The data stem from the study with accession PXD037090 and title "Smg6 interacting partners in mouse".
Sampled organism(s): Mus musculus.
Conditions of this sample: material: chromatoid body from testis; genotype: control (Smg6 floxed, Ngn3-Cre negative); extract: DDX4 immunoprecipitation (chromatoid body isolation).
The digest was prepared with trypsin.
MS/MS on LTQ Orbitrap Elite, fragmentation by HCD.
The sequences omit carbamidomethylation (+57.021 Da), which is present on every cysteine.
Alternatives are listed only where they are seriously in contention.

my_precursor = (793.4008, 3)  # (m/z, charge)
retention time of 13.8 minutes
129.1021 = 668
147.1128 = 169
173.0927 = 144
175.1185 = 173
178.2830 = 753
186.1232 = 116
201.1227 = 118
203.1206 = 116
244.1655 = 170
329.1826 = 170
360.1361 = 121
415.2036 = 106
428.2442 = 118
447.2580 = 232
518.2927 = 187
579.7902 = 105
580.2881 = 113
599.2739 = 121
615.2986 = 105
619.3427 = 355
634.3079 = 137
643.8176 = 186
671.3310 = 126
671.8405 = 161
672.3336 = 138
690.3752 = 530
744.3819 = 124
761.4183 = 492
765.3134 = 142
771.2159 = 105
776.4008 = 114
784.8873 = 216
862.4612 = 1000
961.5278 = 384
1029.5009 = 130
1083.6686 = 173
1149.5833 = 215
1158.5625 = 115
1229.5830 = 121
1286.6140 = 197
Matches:
#1 KAEKQVDTEEAGMVTAATASNVK (prob. 99%)
PTMs: none; Monoisotopic mass: 2377.1795 Da; Explained intensity: 65%; Species: Mus musculus; Measured neutral mass: 2377.181 Da; Residues whose order the peaks leave open: K1-E3, K4-E9, S20-V22
Peak annotations:
ion	m/z
y1-H2O	129.10
y1	147.11
TA internal	173.09
VT internal	201.12
b3	329.18
y4	447.26
y5	518.29
b10^2	579.79
b10^2 M+1	580.29
b11^2	615.30
y6	619.34
b12^2	643.82
y7	690.38
y8-NH3	744.38
y8	761.42
y9	862.46
y10	961.53
b9	1029.50
y12	1149.58
b10	1158.56
b11	1229.58
b12	1286.61